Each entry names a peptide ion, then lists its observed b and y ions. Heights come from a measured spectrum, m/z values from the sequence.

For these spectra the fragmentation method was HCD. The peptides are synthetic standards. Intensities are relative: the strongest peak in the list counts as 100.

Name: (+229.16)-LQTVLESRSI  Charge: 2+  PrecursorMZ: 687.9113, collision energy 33
• 132.10 — 3 [y_1],
• 219.13 — 17 [y_2],
• 343.25 — 55 [b_1],
• 375.24 — 3 [y_3],
• 462.27 — 100 [y_4],
• 471.31 — 25 [b_2],
• 572.36 — 17 [b_3],
• 578.85 — 50 [b_8²⁺],
• 591.31 — 6 [y_5],
• 622.36 — 16 [b_9²⁺],
• 671.43 — 27 [b_4],
• 704.39 — 9 [y_6],
• 784.51 — 15 [b_5],
• 803.46 — 4 [y_7],
• 904.51 — 8 [y_8],
• 913.56 — 31 [b_6],
• 1000.59 — 3 [b_7],
• 1032.57 — 16 [y_9]

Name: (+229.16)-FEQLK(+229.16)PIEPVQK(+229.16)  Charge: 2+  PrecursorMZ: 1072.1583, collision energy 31
• 376.28 — 26 [y_1],
• 377.24 — 7 [b_1],
• 504.33 — 20 [y_2],
• 506.28 — 13 [b_2],
• 634.34 — 14 [b_3],
• 657.91 — 3 [b_7²⁺],
• 698.95 — 9 [y_8²⁺],
• 700.46 — 59 [y_4],
• 722.43 — 8 [b_8²⁺],
• 747.42 — 15 [b_4],
• 755.49 — 7 [y_9²⁺],
• 819.52 — 11 [y_10²⁺],
• 820.49 — 5 [b_10²⁺],
• 829.50 — 14 [y_5],
• 884.04 — 11 [y_11²⁺],
• 884.52 — 17 [b_11²⁺],
• 942.58 — 3 [y_6],
• 1039.63 — 100 [y_7],
• 1104.68 — 95 [b_5],
• 1201.73 — 3 [b_6],
• 1314.82 — 12 [b_7],
• 1396.89 — 16 [y_8],
• 1443.86 — 31 [b_8],
• 1509.98 — 3 [y_9],
• 1638.04 — 4 [y_10],
• 1639.98 — 7 [b_10],
• 1767.08 — 2 [y_11],
• 1768.04 — 5 [b_11]

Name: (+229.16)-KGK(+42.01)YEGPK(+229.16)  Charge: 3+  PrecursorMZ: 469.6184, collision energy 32
• 237.17 — 47 [y_2²⁺],
• 265.68 — 11 [y_3²⁺],
• 293.20 — 64 [b_3²⁺],
• 374.73 — 6 [b_4²⁺],
• 376.28 — 53 [y_1],
• 415.29 — 21 [b_2],
• 439.25 — 5 [b_5²⁺],
• 467.76 — 4 [b_6²⁺],
• 473.33 — 77 [y_2],
• 530.35 — 100 [y_3],
• 585.39 — 95 [b_3],
• 659.39 — 35 [y_4],
• 748.46 — 12 [b_4],
• 822.46 — 14 [y_5],
• 877.50 — 7 [b_5],
• 934.52 — 6 [b_6]